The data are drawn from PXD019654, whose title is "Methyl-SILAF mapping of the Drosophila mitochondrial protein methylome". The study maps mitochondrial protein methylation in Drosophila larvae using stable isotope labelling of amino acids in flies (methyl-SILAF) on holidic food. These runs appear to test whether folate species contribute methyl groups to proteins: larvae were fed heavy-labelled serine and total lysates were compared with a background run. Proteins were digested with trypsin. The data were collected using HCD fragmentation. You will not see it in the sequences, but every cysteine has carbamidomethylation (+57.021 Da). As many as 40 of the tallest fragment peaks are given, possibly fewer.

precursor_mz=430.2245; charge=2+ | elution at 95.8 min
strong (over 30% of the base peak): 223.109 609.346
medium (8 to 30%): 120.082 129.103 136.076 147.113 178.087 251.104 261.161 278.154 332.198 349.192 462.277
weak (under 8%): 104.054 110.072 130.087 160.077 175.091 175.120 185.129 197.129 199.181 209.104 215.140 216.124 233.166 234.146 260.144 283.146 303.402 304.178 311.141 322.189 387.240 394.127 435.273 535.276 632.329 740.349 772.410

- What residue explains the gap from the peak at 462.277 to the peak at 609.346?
  The distance between the peaks is 147.069, which fits the residue mass of phenylalanine (F), 147.068.

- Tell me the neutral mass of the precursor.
  858.434 Da = 2 × (m/z − 1.00728).

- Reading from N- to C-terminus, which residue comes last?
  K, lysine.

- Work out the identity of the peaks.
  y1 +K: 147.113
y2 +M: 278.154
y3 +A: 349.192
y4 +L: 462.277
y5 +F: 609.346
y6 +Y: 772.410
b2 +SY: 251.104
y1-H2O: 129.103
y1-NH3: 130.087
y2-H2O: 260.144
a2: 223.109
int(LA): 185.129
int(FL-CO): 233.166
int(FL): 261.161
int(YF-CO): 283.146
int(YF): 311.141
int(FLA): 332.198
imm. M: 104.054
imm. F: 120.082
imm. Y: 136.076

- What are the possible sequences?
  {"SYFLAMK": 0.99}

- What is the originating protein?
  Small ribosomal subunit protein uS7m (mRpS7, Q9VKX4), residues 156 to 162.

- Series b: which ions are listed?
  b2.

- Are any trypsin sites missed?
  Missed cleavages: none.